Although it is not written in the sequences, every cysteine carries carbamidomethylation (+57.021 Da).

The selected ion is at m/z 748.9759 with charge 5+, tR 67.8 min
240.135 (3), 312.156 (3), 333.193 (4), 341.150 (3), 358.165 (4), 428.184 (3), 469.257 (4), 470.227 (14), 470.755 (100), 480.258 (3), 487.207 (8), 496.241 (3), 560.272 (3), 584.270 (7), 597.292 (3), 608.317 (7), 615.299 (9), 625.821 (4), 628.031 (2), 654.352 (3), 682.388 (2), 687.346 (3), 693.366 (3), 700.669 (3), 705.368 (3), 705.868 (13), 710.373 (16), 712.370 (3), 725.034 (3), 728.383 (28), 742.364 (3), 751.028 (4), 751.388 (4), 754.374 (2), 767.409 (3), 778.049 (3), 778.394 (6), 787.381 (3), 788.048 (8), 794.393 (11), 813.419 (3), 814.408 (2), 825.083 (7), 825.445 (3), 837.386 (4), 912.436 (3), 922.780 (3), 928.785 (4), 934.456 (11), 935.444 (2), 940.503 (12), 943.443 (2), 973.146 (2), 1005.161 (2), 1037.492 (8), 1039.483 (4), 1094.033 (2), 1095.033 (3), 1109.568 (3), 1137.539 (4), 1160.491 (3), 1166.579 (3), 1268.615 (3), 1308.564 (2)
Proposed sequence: EDIEKIPENSIILFHACAHNPTGVDPRPEQWK
Estimated confidence: 90%
Elemental formula: C166H254N46O51S | Precursor error: +0.4 ppm | Bonds covered: 13 of 31 | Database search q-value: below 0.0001
Fragment matches: 470.76 y7²⁺; 728.38 b6; 710.37 b6-H2O; 470.23 int. PTGVD; 940.50 y7; 794.39 int. PRPEQW; 934.46 b25³⁺; 615.30 b5; 487.21 b4; 825.08 y21³⁺; 608.32 int. PRPEQ; 625.82 b11-H2O²⁺; 1137.54 b10-H2O; 333.19 y2; 358.17 b3; 469.26 int. LFHA; 705.37 y12²⁺; 687.35 y5; 654.35 int. PENSII; 700.67 y18³⁺; 312.16 int. VDP; 597.29 b5-H2O; 480.26 int. PRPE; 1166.58 b20²⁺; 1109.57 b19²⁺; 1268.62 b11; 825.45 b7; 778.05 b20³⁺; 787.38 y20³⁺; 1005.16 y26³⁺

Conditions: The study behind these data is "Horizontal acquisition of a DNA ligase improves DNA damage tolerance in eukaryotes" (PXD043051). Sample origin: Adineta vaga. Sample details: material: whole animal soluble protein extract. The proteins underwent trypsin digestion. Analysis was carried out on timsTOF Pro.